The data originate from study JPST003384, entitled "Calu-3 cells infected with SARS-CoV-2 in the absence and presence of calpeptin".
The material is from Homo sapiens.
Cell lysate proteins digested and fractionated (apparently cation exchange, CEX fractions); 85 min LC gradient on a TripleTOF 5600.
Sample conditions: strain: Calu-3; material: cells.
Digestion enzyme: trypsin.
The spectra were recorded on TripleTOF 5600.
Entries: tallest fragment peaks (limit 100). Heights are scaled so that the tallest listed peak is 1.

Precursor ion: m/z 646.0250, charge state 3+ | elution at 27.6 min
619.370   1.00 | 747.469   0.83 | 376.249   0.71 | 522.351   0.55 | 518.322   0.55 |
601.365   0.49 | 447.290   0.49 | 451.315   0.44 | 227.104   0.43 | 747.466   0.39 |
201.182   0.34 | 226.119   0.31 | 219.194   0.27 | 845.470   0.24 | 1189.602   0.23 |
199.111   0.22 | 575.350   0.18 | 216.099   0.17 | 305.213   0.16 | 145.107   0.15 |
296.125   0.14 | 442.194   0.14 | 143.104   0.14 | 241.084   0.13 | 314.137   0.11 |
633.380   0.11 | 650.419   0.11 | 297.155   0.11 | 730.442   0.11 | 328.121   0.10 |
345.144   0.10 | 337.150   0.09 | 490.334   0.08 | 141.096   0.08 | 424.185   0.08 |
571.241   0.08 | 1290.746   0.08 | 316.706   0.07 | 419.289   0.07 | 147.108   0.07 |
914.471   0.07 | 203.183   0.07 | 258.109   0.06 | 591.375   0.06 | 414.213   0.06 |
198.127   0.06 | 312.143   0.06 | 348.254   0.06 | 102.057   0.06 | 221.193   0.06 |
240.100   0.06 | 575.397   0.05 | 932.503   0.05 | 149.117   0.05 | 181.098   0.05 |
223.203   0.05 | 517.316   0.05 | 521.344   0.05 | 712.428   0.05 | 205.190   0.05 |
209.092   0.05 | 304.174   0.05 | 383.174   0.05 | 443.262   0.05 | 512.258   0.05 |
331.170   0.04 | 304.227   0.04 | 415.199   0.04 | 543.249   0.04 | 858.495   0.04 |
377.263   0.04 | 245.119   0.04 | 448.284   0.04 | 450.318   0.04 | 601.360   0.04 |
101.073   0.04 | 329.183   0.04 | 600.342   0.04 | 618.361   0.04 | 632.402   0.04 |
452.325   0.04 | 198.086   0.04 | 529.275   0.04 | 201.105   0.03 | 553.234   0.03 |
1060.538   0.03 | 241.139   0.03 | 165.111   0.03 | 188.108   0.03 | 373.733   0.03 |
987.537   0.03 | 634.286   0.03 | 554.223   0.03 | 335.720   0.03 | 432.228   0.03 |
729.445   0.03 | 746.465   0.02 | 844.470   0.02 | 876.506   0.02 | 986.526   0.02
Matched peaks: int SQ-H2O 198.086, int PE-H2O 209.092, int SQ 216.099, int PQ 226.119, int PE 227.104, int QE 258.109, int PQA 297.155, cleaved tag 305.213, a1 348.254, b1 376.249, a2 419.289, int PESQ 442.194, b2 447.290, y1 451.315, a3 490.334, b3 518.322, y2 522.351, a4 591.375, b4-H2O 601.360, b4 619.370, y3-H2O 632.402, y3-NH3 633.380, y3 650.419, y4-NH3 730.442, y4 747.466, b6 845.470, y5-H2O 858.495, y5 876.506, b7-H2O 914.471, b7 932.503, y6-NH3 987.537, b8 1060.538, b9 1189.602
Proposed sequence: (itraq8)-AAATPESQEPQAK(itraq8) (confident, 99%)
Mods: an iTRAQ 8-plex tag on the N-terminus and an iTRAQ 8-plex tag on K13; Monoisotopic mass: 1935.0523 Da; Precursor mass error: +0.5 ppm; Intensity explained: 55%; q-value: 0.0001